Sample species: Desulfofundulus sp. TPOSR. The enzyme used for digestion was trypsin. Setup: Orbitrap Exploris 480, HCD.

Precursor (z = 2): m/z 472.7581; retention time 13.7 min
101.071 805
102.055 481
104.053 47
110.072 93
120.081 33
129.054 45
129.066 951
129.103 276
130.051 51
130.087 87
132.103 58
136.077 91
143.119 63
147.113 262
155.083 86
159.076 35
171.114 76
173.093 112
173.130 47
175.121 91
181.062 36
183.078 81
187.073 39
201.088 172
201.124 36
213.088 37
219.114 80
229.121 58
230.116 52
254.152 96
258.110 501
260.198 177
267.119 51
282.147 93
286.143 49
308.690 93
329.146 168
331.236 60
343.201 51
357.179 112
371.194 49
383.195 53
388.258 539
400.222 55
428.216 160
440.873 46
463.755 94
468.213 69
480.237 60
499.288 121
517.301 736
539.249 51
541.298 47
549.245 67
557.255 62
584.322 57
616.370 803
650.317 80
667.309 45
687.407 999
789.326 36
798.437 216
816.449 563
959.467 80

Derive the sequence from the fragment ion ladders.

With a charge of 2+, the precursor at m/z 472.7581 amounts to 943.502 Da as a neutral molecule.

In the y series, reading runs from the C-terminus and begins at water plus a proton (19.018):
y1 147.113: +128.095 = K
y2 260.198: +113.085 = L/I
y3 331.236: +71.038 = A
y4 388.258: +57.022 = G
y5 517.301: +129.043 = E
y6 616.370: +99.069 = V
y7 687.407: +71.037 = A
y8 816.449: +129.042 = E
Interval from the last y ion to the full peptide (MH+): 128.06 = a gap (could be Q, or A + G, in either order)

b-ion ladder, read starting at the N-terminus, from a single proton (1.007):
b ion 129.066: +128.059 = a gap (could be Q, or A + G, in either order)
b ion 258.110: +129.044 = E
b ion 329.146: +71.036 = A
b ion 428.216: +99.070 = V
b ion 557.255: +129.039 = E

That gives [gap 128.059]EAVEGALK; these steps do not settle the rest. L is written for L/I.

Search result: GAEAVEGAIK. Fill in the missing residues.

GA accounts for the 128.059 gap (calc. 128.059).
Peptide mass: 943.497 Da (calculated).

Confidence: very likely, 95%
Assigned peaks:
mz,ion
147.113,y1
260.198,y2
331.236,y3
388.258,y4
517.301,y5
616.370,y6
308.690,y6++
687.407,y7
816.449,y8
129.066,b2
258.110,b3
329.146,b4
428.216,b5
557.255,b6
129.103,y1-H2O
130.087,y1-NH3
499.288,y5-H2O
798.437,y8-H2O
539.249,b6-H2O
667.309,b8-H2O
101.071,a2
230.116,a3
400.222,a5
463.755,p-H2O++
143.119,internal AV-CO
159.076,internal EG-CO
171.114,internal AV
173.093,internal AE-CO
183.078,internal AE-H2O
187.073,internal EG
201.088,internal AE
201.124,internal VE-CO
229.121,internal VE
286.143,internal VEG
357.179,internal AVEG
371.194,internal AEAV
102.055,imm E